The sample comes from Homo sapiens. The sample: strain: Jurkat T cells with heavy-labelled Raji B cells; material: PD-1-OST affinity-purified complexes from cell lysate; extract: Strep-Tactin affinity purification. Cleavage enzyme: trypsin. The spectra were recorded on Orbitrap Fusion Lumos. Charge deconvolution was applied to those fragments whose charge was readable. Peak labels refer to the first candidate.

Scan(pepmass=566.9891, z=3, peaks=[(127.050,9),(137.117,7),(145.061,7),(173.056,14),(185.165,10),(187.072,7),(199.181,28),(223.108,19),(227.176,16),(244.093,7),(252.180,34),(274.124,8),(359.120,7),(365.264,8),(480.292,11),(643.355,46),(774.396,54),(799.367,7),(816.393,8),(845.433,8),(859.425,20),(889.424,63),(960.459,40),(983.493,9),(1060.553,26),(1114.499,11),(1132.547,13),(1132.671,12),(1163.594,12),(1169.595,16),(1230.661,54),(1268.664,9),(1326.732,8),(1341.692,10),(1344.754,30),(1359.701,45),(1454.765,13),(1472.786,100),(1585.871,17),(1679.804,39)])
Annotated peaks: y9 at 1060.553 | y11 +GI at 1230.661 | y12 +E at 1359.701 | y13 +L at 1472.786 | y14 +L at 1585.871 | b2 +LL at 227.176 | y12-H2O at 1341.692 | y13-H2O at 1454.765 | a2 at 199.181
Putative IDs:
#1 LLLEGISSTHVNHLR[+10.0083] | tentative, 55%
#2 other | tentative, 45%